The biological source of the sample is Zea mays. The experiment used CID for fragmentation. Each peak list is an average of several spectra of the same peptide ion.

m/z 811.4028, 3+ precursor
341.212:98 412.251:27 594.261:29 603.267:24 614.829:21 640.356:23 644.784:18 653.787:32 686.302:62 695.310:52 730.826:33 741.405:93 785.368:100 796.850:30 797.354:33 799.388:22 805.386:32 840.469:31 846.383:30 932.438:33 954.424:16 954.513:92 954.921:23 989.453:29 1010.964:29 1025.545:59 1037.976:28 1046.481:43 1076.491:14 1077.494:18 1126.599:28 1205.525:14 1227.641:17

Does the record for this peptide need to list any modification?
No, there is none to report.

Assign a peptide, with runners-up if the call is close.
EREEAAVFGSETTANVTDLAPPK (99%)

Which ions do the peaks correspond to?
b7	785.368
y3	341.212
y7	741.405
y9	954.513
b6	686.302
y10	1025.545
b13-H2O++	695.310
b20++	1046.481
b15++ 13C	797.354
b8	932.438
b14-H2O++	730.826
b12++	653.787
p-H2O+++	805.386
y8	840.469
b16++	846.383
b15++	796.850
b11-H2O++	594.261
b9	989.453
b19++	1010.964
b20-NH3++	1037.976
y11	1126.599
y4	412.251
b11++	603.267
b18++ 13C	954.921
y6	640.356
b10 13C	1077.494
b12-H2O++	644.784
y12	1227.641
b18++	954.424
b10	1076.491
b11	1205.525